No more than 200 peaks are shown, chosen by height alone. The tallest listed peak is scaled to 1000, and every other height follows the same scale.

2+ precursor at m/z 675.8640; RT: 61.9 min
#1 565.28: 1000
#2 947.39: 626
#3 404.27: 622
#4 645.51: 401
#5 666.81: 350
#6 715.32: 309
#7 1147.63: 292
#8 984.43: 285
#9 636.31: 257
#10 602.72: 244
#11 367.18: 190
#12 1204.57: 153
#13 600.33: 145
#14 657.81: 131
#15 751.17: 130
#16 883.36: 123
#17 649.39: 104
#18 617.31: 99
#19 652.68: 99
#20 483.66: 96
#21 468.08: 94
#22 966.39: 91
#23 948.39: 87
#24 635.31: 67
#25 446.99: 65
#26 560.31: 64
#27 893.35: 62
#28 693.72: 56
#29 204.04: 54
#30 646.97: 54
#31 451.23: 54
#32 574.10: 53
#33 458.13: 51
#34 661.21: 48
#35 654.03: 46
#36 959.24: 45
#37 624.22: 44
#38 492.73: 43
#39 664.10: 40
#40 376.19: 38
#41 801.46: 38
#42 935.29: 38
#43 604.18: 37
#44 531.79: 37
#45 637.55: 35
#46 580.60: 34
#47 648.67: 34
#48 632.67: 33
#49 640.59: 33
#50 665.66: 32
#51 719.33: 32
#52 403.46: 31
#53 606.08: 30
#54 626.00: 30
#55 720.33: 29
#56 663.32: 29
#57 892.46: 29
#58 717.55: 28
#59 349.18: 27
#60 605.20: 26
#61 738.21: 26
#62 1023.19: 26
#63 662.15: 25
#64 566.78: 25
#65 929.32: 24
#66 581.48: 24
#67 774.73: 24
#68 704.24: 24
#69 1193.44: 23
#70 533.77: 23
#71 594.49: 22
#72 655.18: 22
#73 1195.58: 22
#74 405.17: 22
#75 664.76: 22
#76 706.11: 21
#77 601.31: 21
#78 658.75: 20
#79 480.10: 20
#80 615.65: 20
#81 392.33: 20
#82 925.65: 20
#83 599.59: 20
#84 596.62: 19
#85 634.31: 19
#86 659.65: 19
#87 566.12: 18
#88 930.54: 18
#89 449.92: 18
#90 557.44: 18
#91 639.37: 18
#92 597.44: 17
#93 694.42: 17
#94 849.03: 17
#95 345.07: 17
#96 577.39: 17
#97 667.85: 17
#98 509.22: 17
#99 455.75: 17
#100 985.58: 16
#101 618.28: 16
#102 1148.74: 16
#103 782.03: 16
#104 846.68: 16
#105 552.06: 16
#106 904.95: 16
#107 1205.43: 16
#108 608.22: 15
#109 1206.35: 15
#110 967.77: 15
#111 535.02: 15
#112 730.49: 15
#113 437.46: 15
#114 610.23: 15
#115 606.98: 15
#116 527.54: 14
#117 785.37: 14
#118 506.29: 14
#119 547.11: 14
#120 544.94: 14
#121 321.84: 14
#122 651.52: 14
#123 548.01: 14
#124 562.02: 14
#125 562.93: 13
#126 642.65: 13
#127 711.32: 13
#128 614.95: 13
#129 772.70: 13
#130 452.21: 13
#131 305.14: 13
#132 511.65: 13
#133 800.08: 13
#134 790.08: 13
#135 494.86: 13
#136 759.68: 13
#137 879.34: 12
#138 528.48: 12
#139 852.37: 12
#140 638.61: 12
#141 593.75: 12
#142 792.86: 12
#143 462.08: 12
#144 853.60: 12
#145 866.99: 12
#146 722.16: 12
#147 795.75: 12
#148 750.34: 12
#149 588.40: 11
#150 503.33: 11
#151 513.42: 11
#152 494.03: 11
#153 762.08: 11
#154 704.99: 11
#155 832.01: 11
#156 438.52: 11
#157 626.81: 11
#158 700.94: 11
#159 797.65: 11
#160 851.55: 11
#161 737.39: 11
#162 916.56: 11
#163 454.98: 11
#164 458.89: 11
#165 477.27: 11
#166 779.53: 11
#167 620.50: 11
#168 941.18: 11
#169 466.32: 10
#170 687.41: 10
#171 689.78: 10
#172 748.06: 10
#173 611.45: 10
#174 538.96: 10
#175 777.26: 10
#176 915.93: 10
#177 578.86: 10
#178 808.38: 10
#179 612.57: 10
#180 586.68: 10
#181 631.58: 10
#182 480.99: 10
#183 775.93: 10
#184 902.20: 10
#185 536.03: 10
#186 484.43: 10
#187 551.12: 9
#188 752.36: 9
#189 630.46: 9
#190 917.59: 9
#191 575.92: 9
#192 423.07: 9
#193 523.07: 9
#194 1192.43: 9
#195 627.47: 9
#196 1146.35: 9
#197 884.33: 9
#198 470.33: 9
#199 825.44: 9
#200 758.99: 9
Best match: [+304.2071]-VPVDPATYGQ 99%
Elemental formula: C55[13C]7H96N12[15N]2O19; Error: -1.3 ppm; Explained intensity: 42%; Cleavages seen: 7 of 9; Precursor neutral mass: 1349.713 Da
Interpreted peaks: 204.04 = y2+ | 367.18 = y3+ | 376.19 = a1+ | 404.27 = b1+ | 405.17 = b1+ isotope | 468.08 = y4+ | 600.33 = b3+ | 601.31 = b3+ isotope | 636.31 = y6+ | 666.81 = parent-H2O++ | 715.32 = b4+ | 751.17 = y7+ | 752.36 = y7+ isotope | 883.36 = b6+ | 884.33 = b6+ isotope | 929.32 = y9-H2O+ | 947.39 = y9+ | 948.39 = y9+ isotope | 966.39 = b7-H2O+ | 984.43 = b7+ | 985.58 = b7+ isotope | 1147.63 = b8+ | 1148.74 = b8+ isotope | 1204.57 = b9+ | 1205.43 = b9+ isotope

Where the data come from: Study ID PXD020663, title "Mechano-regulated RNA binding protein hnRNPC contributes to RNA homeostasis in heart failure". This sample is of Homo sapiens origin. The enzyme used for digestion was trypsin. Fragmentation by CID; spectra measured on Orbitrap Fusion Lumos. Expect fragment mass errors of up to 0.5 m/z.